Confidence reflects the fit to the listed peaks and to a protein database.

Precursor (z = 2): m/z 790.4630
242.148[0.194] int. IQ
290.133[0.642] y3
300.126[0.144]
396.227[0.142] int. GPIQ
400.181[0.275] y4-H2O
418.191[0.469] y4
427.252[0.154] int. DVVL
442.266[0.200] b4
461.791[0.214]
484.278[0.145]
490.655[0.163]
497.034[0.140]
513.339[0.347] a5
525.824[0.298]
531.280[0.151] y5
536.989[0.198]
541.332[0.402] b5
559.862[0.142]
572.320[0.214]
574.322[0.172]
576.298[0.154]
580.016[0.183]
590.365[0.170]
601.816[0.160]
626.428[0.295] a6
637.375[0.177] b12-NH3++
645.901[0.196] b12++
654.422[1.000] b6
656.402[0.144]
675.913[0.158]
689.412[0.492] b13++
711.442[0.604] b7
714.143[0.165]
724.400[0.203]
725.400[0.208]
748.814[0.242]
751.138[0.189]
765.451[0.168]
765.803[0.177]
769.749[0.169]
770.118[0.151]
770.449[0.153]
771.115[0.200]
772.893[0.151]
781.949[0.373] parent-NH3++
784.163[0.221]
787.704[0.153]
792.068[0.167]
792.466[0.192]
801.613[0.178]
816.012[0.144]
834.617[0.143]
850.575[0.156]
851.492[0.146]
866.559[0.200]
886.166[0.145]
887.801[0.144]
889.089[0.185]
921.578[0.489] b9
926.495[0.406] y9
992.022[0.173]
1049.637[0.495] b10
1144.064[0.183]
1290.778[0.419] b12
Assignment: KVDVVLGPIQLQSPS, 0.99
Formula: C71H122N18O22
Share of listed intensity explained: 51%
Bonds covered: 9 of 14
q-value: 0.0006
Protein: Scavenger receptor cysteine-rich domain-containing protein DMBT1 (Dmbt1, Q60997)
Position in protein: 2010-2024
Organism: Mus musculus
Precursor neutral mass: 1578.911 Da
Order taken from the database: K1-V4, P8-I9, P14-S15

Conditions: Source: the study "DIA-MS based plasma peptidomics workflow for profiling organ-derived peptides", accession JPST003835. The sample analysed here came from Mus musculus. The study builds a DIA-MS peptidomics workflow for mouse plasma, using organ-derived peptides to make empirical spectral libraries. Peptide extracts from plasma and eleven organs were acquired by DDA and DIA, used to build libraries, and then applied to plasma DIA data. Experimental condition: material: pancreas; extract: endogenous peptide extract. Enzyme: none (no digestion step). Data were collected on timsTOF HT.